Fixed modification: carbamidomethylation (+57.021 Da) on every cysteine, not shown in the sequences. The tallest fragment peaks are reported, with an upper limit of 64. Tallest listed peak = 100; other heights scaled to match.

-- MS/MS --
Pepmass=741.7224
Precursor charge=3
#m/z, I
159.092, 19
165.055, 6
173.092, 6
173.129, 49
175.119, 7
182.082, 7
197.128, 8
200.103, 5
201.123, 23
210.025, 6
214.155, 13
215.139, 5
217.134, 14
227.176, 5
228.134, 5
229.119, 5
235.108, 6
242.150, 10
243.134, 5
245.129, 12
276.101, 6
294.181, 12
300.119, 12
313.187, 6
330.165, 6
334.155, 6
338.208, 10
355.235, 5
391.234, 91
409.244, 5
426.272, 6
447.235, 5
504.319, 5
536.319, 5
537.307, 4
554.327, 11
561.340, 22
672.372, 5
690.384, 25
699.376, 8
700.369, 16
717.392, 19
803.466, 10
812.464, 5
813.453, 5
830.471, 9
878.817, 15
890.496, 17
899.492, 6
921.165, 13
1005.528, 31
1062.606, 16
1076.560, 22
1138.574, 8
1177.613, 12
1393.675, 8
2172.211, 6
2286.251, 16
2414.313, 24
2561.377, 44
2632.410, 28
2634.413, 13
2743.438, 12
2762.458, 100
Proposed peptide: QIIAQYLSETADSLEGLPFK
Estimated confidence: 0.99
Also possible: none close
Mods: none
Formula: C101H159N23O33
Calculated monoisotopic mass: 2222.1471 Da
Share of listed intensity explained: 58%
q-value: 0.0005
Neutral mass: 2222.145 Da
Order not fixed by the main ion series: Q1-I2, S8-E9, F19-K20
Fragment matches: 173.092: internal TA, 173.129: internal LS-CO, 200.103: internal AQ, 201.123: internal LS, 214.155: a2+, 215.139: internal LE-CO, 217.134: internal PF-CO, 227.176: internal II, 242.150: b2+, 243.134: internal LE, 245.129: internal PF, 294.181: y2+, 313.187: internal IAQ, 330.165: internal LSE, 338.208: b3-NH3+, 355.235: b3+, 391.234: y3+, 409.244: b4-NH3+, 426.272: b4+, 504.319: y4+, 536.319: b5-H2O+, 537.307: b5-NH3+, 554.327: b5+, 561.340: y5+, 672.372: y6-H2O+, 690.384: y6+, 699.376: b6-H2O+, 700.369: b6-NH3+, 717.392: b6+, 803.466: y7+, 812.464: b7-H2O+, 813.453: b7-NH3+, 830.471: b7+, 890.496: y8+, 899.492: b8-H2O+, 1005.528: y9+, 1076.560: y10+, 1177.613: y11+, 1393.675: y13+

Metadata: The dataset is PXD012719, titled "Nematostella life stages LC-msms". Sample species: Nematostella vectensis. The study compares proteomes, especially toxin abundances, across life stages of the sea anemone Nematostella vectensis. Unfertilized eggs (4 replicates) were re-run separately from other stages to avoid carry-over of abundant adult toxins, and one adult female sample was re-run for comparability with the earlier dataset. Protein cleavage by trypsin. Recorded on Q Exactive. Note that fragments of known charge are reported as if singly charged.